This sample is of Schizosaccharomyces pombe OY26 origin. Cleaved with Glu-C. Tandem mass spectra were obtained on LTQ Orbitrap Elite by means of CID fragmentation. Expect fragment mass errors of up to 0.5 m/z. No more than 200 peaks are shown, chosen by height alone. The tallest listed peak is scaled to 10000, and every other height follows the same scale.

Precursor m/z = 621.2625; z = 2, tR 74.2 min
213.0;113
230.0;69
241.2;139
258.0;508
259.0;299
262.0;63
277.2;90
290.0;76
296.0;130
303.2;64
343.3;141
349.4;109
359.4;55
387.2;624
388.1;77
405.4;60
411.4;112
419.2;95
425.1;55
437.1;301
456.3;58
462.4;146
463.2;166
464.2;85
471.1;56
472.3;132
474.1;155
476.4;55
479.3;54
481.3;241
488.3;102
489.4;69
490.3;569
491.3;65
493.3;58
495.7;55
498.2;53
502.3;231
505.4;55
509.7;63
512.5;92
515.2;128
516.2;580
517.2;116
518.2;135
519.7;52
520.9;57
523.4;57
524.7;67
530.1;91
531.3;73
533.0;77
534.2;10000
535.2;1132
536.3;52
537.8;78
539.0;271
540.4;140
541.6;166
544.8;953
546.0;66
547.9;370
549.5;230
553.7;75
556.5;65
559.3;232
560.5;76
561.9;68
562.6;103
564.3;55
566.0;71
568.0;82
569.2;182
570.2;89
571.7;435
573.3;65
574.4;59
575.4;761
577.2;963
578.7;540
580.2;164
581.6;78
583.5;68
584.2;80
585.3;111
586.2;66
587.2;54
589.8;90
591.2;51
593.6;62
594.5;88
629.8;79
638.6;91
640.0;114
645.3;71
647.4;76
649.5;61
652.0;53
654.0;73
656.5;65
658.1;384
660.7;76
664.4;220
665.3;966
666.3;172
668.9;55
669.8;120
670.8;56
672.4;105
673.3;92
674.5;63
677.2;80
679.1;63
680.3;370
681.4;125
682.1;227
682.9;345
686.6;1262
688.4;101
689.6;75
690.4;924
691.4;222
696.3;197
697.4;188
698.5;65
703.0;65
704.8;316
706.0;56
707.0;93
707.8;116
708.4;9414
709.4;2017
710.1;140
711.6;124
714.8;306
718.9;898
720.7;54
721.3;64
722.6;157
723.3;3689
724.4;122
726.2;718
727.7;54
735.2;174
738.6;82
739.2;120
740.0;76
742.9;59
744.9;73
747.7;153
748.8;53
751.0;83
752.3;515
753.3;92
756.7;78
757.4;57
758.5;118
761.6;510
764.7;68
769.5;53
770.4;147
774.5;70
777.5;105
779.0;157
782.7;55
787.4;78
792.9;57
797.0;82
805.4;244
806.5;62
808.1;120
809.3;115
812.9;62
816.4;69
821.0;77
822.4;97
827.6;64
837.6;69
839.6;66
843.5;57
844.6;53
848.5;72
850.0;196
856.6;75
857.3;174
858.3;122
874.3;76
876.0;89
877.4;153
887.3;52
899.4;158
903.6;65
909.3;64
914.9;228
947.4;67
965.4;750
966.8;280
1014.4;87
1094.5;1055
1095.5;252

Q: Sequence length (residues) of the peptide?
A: 10 amino acid residues.

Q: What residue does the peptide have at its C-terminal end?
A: Glutamate, symbol E.

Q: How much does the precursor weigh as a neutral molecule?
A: It is 1240.510 Da, since (m/z − 1.00728) × 2 gives that value.

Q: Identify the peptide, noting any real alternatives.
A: KVDFSMPC(cam)EE (0.99)

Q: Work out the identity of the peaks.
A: y3 at 437.1 | y4 at 534.2 | y5 at 665.3 | y6 at 752.3 | b4 at 490.3 | b5 at 577.2 | b6 at 708.4 | b7 at 805.4 | b8 at 965.4 | b9 at 1094.5 | y4-H2O at 516.2 | b5-H2O at 559.3 | b6-H2O at 690.4 | b4+i at 491.3 | y4-H2O+i at 517.2 | y4+i at 535.2 | b5-H2O+i at 560.5 | y5+i at 666.3 | b6+i at 709.4 | y6+i at 753.3 | b7+i at 806.5